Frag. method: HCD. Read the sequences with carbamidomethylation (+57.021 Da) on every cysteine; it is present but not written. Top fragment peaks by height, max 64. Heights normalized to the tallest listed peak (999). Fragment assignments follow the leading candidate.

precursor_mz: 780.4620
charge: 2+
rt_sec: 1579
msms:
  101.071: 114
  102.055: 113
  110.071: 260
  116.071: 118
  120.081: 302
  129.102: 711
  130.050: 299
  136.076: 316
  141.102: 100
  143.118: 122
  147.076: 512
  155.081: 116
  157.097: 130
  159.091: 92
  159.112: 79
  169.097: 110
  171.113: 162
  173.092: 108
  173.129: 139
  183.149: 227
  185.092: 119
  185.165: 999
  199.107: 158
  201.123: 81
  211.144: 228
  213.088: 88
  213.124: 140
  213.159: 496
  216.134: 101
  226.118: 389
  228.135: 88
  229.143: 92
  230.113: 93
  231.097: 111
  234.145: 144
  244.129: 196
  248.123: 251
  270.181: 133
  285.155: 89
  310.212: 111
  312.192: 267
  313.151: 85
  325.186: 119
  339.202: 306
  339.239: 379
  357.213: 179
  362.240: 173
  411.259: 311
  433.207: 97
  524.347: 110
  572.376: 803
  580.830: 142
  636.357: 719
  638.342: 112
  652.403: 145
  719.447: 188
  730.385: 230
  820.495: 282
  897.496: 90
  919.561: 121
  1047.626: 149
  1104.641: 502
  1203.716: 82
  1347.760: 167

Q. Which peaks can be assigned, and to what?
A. {"y2": 234.145, "y3": 362.240, "y5": 572.376, "y6": 719.447, "y7": 820.495, "y8": 919.561, "y10": 1047.626, "y11": 1104.641, "y12": 1203.716, "y14": 1347.760, "b2": 213.159, "b3": 270.181, "b4": 357.213, "y1-18": 129.102, "y2-18": 216.134, "b4-18": 339.202, "a2": 185.165, "internal VGS-18": 226.118, "internal GAV": 228.135, "internal VGS": 244.129, "internal VGGA": 285.155, "internal PLK": 339.239, "imm(F)": 120.081}

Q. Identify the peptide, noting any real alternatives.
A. LVGSVGGAVTFPLKSK (confident, 99%)

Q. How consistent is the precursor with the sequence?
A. The calculated m/z comes out at 780.4614, for an error of +0.7 ppm.

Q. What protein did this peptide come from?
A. SLAM family member 7 (SLAMF7, Q9NQ25), residues 29 to 44.

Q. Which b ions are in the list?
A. b2, b3 and b4.